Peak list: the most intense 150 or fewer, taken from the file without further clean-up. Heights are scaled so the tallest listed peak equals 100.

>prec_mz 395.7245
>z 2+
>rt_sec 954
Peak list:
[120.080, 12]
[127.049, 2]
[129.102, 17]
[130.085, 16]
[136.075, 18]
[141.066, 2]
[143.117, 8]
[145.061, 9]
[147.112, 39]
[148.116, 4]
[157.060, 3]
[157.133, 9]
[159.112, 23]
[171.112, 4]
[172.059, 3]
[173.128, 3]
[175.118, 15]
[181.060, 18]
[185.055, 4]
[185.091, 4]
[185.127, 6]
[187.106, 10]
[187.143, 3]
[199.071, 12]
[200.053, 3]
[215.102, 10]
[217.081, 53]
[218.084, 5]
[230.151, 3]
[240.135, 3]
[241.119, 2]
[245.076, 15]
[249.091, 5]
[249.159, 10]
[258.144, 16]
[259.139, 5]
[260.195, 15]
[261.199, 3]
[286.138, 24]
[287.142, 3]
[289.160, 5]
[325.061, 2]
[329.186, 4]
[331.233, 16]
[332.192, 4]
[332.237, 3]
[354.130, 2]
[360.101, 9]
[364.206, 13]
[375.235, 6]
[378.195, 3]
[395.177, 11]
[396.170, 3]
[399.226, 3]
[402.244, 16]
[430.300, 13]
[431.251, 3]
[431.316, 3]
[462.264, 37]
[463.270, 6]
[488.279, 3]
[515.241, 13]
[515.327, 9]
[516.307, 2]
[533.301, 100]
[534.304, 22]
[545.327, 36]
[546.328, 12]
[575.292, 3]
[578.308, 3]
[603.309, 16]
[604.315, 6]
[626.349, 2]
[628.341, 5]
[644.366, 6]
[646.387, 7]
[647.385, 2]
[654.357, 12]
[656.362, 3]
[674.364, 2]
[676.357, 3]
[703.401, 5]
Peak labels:
  175.12 y1 +R
  375.24 y3 +VT
  462.26 y4 +S
  533.30 y5 +A
  646.39 y6 +I
  703.40 y7 +G
  145.06 b2 +SG
  258.14 b3 +I
  329.19 b4 +A
  259.14 y2-NH3
  127.05 b2-H2O
  240.14 b3-H2O
  230.15 a3
  463.27 y4 isotope
  534.30 y5 isotope
  647.39 y6 isotope
Shortlist: {"SGIASVTR": "almost certain"}
PTMs: none; Formula: C32H59N11O12; Monoisotopic mass: 789.4345 Da; Precursor error: -0.0 ppm; Cleavages seen: 6 of 7; Source protein: Cell division cycle protein 27 homolog (mat-1, Q9N593); Position in protein: 341-348; Observed mass: 789.434 Da; Stretches of unproven order: V6-T7

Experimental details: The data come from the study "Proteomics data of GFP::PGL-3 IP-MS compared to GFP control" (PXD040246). Origin (species): Caenorhabditis elegans. The sample: material: embryos; treatment: heat stress (26 °C); extract: GFP-Trap immunoprecipitation. The peptides result from digestion with trypsin. The spectra come from Orbitrap Exploris 480, and fragmentation was by HCD.